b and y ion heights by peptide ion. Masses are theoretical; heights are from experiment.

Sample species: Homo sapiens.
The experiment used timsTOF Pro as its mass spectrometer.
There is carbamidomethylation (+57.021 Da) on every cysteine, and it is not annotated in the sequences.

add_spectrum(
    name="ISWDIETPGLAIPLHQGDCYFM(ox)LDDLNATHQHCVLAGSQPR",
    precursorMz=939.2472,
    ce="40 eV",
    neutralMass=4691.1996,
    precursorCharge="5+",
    mz=np.array([201.123, 502.230, 544.284, 615.314, 615.321, 695.344, 728.405, 744.356, 781.386, 827.473, 838.408, 845.404, 894.950, 952.463, 999.478, 1009.977, 1066.519, 1112.562, 1124.563, 1134.044, 1140.036, 1183.599, 1213.571, 1295.102, 1296.683, 1389.680, 1461.142, 1698.769]),
    i=np.array([999, 826, 612, 550, 693, 367, 122, 612, 530, 408, 999, 235, 520, 744, 428, 968, 235, 255, 846, 622, 520, 744, 560, 255, 438, 122, 265, 479]),
    assignment=["b2", "b4", "y5", "b5", "y6", "y12++", "y7", "b6", "y14++", "y8", "y15++", "b7", "y16++", "y17++", "b9", "y18++", "y19++", "b10", "y10", "b20++", "y20++", "b11", "y21++", "y22++", "b12", "y12", "y25++", "y29++"]
)

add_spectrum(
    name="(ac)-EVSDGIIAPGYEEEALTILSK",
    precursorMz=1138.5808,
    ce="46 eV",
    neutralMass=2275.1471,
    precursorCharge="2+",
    mz=np.array([347.229, 460.313, 473.188, 530.209, 561.361, 643.293, 674.445, 745.482, 756.377, 827.415, 1003.567, 1449.747, 1633.868]),
    i=np.array([368, 377, 547, 999, 122, 641, 500, 94, 839, 811, 575, 424, 198]),
    assignment=["y3", "y4", "b4", "b5", "y5", "b6", "y6", "y7", "b7", "b8", "y9", "y13", "y15"]
)

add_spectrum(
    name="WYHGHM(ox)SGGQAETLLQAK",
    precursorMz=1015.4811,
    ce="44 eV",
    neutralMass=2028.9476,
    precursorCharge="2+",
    mz=np.array([346.208, 459.293, 487.209, 673.424, 1029.400, 1228.495]),
    i=np.array([816, 999, 699, 416, 366, 166]),
    assignment=["y3", "y4", "b3", "y6", "b9", "b11"]
)

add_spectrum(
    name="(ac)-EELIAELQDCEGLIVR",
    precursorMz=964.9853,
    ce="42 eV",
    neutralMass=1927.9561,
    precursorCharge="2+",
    mz=np.array([274.187, 301.103, 387.271, 414.187, 500.355, 527.271, 557.377, 598.308, 686.420, 727.351, 840.435, 846.450, 961.477, 968.494, 1083.521, 1089.536, 1202.620, 1331.662, 1402.699]),
    i=np.array([179, 294, 601, 999, 258, 218, 290, 516, 43, 208, 150, 200, 82, 64, 218, 111, 140, 208, 269]),
    assignment=["y2", "b2", "y3", "b3", "y4", "b4", "y5", "b5", "y6", "b6", "b7", "y7", "y8", "b8", "b9", "y9", "y10", "y11", "y12"]
)

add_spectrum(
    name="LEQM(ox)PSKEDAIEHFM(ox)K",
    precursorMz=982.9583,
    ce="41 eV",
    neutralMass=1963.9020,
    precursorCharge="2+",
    mz=np.array([294.148, 371.193, 441.217, 518.228, 578.276, 615.281, 702.313, 707.318, 830.408, 891.439, 959.450, 1074.477, 1135.509, 1145.514, 1258.598, 1387.641, 1447.689]),
    i=np.array([611, 329, 999, 599, 740, 129, 893, 282, 458, 306, 118, 118, 294, 118, 247, 118, 118]),
    assignment=["y2", "b3", "y3", "b4", "y4", "b5", "b6", "y5", "b7", "y7", "b8", "b9", "y9", "b10", "b11", "b12", "y12"]
)

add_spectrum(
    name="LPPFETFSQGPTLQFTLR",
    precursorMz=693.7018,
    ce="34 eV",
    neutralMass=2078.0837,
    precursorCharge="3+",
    mz=np.array([211.144, 288.203, 308.197, 332.692, 389.251, 455.265, 488.285, 516.795, 536.319, 584.308, 624.341, 664.378, 685.356, 777.462, 832.424, 878.509, 919.456, 975.562, 1032.584, 1047.515, 1104.536, 1160.642]),
    i=np.array([620, 379, 436, 482, 299, 368, 408, 562, 999, 350, 161, 500, 258, 425, 293, 396, 281, 643, 241, 362, 178, 63]),
    assignment=["b2", "y2", "b3", "y5++", "y3", "b4", "y8++", "y9++", "y4", "b5", "y11++", "y5", "b6", "y6", "b7", "y7", "b8", "y8", "y9", "b9", "b10", "y10"]
)

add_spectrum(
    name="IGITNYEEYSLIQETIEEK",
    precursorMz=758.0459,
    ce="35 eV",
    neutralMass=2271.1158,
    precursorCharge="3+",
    mz=np.array([495.261, 518.282, 619.330, 662.351, 748.372, 805.893, 876.431, 920.436, 944.447, 989.515, 1102.599, 1170.531, 1189.631]),
    i=np.array([777, 629, 999, 530, 641, 604, 740, 542, 333, 863, 530, 703, 160]),
    assignment=["y8++", "y4", "y5", "b6", "y6", "y13++", "y7", "b8", "y15++", "y8", "y9", "b10", "y10"]
)

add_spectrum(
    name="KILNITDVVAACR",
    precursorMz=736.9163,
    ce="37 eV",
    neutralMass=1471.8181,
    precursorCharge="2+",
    mz=np.array([242.186, 355.270, 406.187, 469.313, 477.224, 576.292, 582.397, 675.361, 683.445, 790.388, 798.472, 891.435, 897.540, 996.609, 1004.519, 1118.562, 1231.646, 1344.730]),
    i=np.array([587, 999, 214, 333, 317, 888, 721, 690, 214, 500, 412, 642, 357, 389, 333, 174, 341, 309]),
    assignment=["b2", "b3", "y3", "b4", "y4", "y5", "b5", "y6", "b6", "y7", "b7", "y8", "b8", "b9", "y9", "y10", "y11", "y12"]
)

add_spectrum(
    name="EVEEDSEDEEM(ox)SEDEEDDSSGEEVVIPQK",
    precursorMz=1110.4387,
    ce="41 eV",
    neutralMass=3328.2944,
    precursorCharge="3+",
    mz=np.array([372.224, 485.308, 584.377, 602.230, 818.305, 998.552, 1134.471, 1338.453]),
    i=np.array([999, 887, 379, 517, 233, 362, 215, 362]),
    assignment=["y3", "y4", "y5", "b5", "b7", "y9", "y20++", "b11"]
)

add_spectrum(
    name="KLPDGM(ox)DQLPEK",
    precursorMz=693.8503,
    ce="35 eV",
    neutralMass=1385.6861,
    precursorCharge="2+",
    mz=np.array([242.186, 339.239, 373.208, 454.266, 486.292, 614.351, 729.378, 773.350, 901.408, 933.435, 1014.492, 1048.462, 1145.514]),
    i=np.array([299, 299, 999, 355, 132, 294, 335, 238, 249, 188, 218, 203, 208]),
    assignment=["b2", "b3", "y3", "b4", "y4", "y5", "y6", "b7", "b8", "y8", "b9", "y9", "y10"]
)

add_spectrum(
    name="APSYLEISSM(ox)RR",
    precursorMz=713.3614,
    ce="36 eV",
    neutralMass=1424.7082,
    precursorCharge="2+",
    mz=np.array([256.129, 331.220, 419.193, 532.277, 565.287, 652.320, 661.319, 765.404, 774.403, 1007.530, 1170.594, 1251.604]),
    i=np.array([999, 693, 622, 662, 428, 703, 489, 214, 214, 245, 387, 224]),
    assignment=["b3", "y2", "b4", "b5", "y4", "y5", "b6", "y6", "b7", "y8", "y9", "b11"]
)

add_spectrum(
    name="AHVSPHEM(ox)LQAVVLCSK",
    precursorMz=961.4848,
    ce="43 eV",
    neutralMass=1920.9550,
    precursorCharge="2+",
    mz=np.array([308.172, 394.175, 395.204, 507.260, 606.328, 629.315, 776.433, 1316.642]),
    i=np.array([95, 514, 647, 999, 514, 304, 419, 95]),
    assignment=["b3", "y3", "b4", "y4", "y5", "b6", "y7", "b12"]
)